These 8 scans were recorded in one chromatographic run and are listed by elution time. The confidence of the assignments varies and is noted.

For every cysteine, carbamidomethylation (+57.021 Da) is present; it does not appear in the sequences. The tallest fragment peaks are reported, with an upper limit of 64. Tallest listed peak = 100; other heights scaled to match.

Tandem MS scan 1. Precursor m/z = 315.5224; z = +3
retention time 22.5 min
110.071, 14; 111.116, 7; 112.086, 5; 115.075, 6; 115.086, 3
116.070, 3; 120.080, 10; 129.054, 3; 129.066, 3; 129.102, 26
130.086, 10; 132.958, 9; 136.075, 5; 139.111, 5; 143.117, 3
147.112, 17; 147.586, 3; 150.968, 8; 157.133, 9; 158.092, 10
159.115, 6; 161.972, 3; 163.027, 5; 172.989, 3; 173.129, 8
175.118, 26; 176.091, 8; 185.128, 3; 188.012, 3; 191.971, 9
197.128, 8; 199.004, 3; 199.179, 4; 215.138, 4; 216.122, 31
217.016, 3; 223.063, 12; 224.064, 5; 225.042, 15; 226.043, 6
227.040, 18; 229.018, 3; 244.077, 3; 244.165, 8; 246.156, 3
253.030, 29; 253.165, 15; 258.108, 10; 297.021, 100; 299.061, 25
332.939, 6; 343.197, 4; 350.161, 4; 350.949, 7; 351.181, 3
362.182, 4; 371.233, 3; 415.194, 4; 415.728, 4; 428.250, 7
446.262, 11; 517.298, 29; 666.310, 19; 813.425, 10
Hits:
1. KKNQELGK (prob. 60%)
Peak labels: b2^2 at 129.10, y1 at 147.11, y4 at 446.26, y1-NH3 at 130.09, y4-H2O at 428.25, y3^2 at 159.12, b3 at 371.23

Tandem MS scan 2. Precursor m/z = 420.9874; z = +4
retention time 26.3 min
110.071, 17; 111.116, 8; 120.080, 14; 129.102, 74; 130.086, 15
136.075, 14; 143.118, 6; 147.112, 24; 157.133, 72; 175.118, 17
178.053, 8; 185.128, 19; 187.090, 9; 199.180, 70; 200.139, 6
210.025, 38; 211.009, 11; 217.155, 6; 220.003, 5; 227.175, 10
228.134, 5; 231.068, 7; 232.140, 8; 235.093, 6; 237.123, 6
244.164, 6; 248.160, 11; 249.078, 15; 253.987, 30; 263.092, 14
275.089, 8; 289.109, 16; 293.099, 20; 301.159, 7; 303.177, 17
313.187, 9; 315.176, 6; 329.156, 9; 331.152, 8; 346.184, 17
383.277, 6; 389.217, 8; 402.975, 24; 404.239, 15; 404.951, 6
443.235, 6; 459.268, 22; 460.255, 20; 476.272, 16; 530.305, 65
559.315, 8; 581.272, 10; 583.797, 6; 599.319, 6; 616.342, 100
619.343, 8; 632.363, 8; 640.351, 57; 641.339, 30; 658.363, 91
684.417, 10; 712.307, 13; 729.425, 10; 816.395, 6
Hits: no reliable match

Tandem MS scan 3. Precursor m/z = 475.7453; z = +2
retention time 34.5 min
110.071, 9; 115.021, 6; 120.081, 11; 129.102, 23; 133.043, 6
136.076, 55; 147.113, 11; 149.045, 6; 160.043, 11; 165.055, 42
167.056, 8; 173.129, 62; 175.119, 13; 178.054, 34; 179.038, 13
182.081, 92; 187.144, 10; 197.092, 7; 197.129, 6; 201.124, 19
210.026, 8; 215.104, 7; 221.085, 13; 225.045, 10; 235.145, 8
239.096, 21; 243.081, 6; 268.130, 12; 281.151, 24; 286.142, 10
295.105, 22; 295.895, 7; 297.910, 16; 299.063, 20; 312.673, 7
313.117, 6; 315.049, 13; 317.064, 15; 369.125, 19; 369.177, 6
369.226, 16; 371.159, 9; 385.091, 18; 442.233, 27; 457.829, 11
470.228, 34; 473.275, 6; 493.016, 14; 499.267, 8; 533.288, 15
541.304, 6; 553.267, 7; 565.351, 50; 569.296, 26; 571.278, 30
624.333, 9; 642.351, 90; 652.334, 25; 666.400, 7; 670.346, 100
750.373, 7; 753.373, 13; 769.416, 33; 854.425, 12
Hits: unidentified

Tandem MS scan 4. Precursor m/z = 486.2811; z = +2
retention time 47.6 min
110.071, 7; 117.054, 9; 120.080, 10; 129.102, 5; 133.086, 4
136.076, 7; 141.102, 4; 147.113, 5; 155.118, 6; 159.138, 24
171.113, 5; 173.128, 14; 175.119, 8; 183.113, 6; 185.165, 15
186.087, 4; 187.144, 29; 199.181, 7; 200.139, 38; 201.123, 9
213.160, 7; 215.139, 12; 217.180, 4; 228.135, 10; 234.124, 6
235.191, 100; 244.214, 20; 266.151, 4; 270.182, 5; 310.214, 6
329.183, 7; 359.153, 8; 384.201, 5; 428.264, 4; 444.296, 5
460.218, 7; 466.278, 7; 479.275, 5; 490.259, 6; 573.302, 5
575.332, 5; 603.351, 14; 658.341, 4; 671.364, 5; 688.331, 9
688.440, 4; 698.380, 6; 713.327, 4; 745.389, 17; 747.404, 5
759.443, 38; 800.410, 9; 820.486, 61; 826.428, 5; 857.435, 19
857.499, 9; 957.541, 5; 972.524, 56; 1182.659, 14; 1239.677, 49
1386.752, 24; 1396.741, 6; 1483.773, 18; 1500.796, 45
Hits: not identified

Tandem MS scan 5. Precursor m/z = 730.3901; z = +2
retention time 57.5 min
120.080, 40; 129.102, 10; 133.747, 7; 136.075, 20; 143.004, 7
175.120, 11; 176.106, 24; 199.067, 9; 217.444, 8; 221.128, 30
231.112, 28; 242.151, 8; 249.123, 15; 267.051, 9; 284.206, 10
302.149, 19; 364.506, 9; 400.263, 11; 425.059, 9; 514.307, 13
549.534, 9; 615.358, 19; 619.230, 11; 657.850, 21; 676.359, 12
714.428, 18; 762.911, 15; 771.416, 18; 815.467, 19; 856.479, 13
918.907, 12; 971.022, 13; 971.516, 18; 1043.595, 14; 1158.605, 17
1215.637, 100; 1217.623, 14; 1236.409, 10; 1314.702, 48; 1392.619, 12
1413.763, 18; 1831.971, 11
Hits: not identified

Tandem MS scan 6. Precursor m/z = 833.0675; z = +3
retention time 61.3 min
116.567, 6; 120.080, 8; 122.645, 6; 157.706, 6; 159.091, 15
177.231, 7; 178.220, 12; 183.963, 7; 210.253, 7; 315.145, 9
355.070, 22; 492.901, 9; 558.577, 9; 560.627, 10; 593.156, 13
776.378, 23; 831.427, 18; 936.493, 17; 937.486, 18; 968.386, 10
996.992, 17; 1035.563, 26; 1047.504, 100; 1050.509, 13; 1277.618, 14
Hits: unknown

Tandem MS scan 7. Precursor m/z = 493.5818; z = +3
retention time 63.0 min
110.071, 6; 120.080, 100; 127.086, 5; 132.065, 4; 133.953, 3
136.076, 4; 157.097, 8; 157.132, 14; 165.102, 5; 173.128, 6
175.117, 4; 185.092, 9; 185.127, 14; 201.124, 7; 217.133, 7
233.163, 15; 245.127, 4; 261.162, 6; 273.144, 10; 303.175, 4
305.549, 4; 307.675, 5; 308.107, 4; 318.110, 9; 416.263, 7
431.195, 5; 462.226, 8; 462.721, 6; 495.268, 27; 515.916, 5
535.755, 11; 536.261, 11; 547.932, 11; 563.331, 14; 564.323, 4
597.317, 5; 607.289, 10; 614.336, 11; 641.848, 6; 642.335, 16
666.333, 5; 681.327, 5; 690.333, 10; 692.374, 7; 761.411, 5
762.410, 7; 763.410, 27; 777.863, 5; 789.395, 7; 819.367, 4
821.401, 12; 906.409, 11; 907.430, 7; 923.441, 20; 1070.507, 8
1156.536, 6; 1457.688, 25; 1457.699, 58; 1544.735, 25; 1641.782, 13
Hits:
1. AMDLVQEEFLQR (prob. 99%)
Peak labels: imm. F at 120.08, y4 at 563.33, y6 at 821.40, b3 at 318.11, y3 at 416.26, y5 at 692.37, b4 at 431.20, y2 at 303.18, y1 at 175.12

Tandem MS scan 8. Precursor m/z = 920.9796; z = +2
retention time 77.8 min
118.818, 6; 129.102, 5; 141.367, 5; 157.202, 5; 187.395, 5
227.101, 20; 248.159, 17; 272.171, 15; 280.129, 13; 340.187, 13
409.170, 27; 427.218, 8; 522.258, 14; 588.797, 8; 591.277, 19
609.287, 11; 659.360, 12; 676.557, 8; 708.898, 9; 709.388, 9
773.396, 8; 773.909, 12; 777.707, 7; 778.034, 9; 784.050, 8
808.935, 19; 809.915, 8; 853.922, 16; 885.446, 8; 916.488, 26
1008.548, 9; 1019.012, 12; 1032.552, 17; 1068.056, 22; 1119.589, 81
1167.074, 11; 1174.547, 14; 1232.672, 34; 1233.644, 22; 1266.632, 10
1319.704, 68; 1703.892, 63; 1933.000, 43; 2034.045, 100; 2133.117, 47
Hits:
1. [-17.0265]-QAPELSLSSQDLELVTK (prob. 90%)
Peak labels: y10 at 1119.59, y12 at 1319.70, y11 at 1232.67, b4 at 409.17, b6-H2O at 591.28, y2 at 248.16, y9 at 1032.55, b5 at 522.26, b3 at 280.13, internal-PEL at 340.19, b6 at 609.29, internal-PELS at 427.22, y1-H2O at 129.10

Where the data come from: The biological source of the sample is Homo sapiens. Full-length cDNA long-read sequencing of lung adenocarcinoma cell lines was used to catalogue aberrant splicing isoforms and potential neoantigens. Shotgun proteomics of 11 non-small cell lung cancer cell lines, searched against cell-line-specific isoform databases, validated translation of isoform-specific peptides. Experimental condition: material: cultured cells; health: non-small cell lung cancer; strain: VMRC-LCD; extract: tryptic peptides, SCX-StageTip fractionated. The proteins were cleaved with trypsin. Note that the instrument was Orbitrap Fusion Lumos.